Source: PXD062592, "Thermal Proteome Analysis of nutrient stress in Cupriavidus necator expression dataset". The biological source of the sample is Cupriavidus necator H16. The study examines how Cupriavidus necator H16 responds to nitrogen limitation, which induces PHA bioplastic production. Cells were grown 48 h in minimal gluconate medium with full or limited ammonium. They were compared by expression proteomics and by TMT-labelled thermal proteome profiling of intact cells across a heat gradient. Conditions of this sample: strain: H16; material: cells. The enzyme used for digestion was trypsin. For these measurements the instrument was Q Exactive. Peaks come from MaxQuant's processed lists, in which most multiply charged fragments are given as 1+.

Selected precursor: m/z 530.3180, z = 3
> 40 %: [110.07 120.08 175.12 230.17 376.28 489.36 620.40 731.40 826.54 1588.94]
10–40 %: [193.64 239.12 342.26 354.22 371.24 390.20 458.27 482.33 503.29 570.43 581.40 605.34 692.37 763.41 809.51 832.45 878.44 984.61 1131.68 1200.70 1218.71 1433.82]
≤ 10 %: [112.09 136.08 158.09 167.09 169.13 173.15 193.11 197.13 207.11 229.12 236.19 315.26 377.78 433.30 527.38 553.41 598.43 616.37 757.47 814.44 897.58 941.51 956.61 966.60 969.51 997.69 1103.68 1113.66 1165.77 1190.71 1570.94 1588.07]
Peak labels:
* 175.12 = y1
* 371.24 = y3
* 458.27 = y4
* 605.34 = y5
* 692.37 = y6
* 763.41 = y7
* 878.44 = y8
* 193.64 = b1++
* 598.43 = b3
* 826.54 = b5
* 897.58 = b6
* 984.61 = b7
* 1131.68 = b8
* 1218.71 = b9
* 158.09 = y1-NH3
* 354.22 = y3-NH3
* 482.33 = b2-NH3
* 581.40 = b3-NH3
* 809.51 = b5-NH3
* 966.60 = b7-H2O
* 1113.66 = b8-H2O
* 1200.70 = b9-H2O
* 570.43 = a3
* 956.61 = a7
* 1103.68 = a8
* 1190.71 = a9
* 1588.94 = prec
* 112.09 = immonium R-NH3
* 120.08 = immonium F
* 230.17 = tag ion
Candidate: [+229.1629]-RIVLDASFSPVR, 0.99
PTMs: a TMT 6/10/11-plex tag on the N-terminus
Chemical formula: C69[13C]4H122N19[15N]O19
Theoretical neutral mass: 1587.9300 Da
Error: +1.4 ppm
Explained intensity: 54%
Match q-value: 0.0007
Protein's organism: Cupriavidus necator
Termini: one end was not made by the enzyme